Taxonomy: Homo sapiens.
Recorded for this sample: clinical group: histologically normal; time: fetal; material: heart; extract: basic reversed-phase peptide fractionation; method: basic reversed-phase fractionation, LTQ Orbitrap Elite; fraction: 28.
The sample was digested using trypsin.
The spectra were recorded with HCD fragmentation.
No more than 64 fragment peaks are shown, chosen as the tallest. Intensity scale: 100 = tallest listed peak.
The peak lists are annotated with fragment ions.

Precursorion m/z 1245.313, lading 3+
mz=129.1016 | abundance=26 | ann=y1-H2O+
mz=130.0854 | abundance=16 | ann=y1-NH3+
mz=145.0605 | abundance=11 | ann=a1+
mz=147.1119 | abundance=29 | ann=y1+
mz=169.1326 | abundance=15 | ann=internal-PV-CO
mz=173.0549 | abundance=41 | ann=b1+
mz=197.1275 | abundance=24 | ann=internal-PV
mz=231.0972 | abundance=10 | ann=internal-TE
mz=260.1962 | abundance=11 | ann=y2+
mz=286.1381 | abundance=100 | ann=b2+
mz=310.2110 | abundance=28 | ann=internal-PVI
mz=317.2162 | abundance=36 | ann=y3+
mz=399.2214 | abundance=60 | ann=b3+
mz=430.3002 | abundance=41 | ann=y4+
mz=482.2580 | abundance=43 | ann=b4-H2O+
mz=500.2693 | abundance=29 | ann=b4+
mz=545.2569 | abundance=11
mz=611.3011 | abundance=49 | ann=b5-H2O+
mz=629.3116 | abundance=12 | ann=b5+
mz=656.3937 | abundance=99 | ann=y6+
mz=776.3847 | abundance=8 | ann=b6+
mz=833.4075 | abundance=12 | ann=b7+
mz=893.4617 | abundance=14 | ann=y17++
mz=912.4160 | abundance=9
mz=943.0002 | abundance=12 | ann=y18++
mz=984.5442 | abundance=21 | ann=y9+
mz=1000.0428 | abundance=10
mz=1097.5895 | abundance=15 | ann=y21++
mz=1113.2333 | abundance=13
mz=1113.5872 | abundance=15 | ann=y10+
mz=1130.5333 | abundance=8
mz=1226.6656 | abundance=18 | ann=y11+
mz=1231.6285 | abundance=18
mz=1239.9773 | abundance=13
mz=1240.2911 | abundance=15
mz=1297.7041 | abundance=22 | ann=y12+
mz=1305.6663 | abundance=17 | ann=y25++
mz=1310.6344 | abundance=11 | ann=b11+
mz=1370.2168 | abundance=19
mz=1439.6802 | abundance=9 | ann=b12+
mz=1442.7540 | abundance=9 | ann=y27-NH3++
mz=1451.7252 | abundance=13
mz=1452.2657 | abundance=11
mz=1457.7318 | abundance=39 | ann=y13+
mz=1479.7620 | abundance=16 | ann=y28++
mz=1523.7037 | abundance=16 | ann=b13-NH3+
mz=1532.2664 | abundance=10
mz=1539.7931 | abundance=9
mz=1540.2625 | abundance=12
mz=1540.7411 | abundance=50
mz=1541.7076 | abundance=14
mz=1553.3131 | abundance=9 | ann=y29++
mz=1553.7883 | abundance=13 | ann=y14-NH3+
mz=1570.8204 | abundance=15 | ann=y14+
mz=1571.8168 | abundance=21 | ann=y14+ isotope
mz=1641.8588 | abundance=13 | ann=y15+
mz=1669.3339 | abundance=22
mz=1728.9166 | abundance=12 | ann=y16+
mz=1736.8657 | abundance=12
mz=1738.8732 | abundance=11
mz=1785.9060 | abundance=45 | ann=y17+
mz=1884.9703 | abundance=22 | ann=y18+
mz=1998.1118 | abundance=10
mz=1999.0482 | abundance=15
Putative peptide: (carb)-ELLTEFGYKGEETPVIVGSALC(cam)ALEGRDPELGLK
Estimated confidence: 99%
Elemental formula: C165H265N41O55S; Monoisotopic mass: 3732.8920 Da; Explained intensity: 78%; Species: Homo sapiens; Neutral mass: 3732.917 Da; Residues whose order the peaks leave open: Y8-K9, G10-E11, P14-I16, G26-D28, P29-E30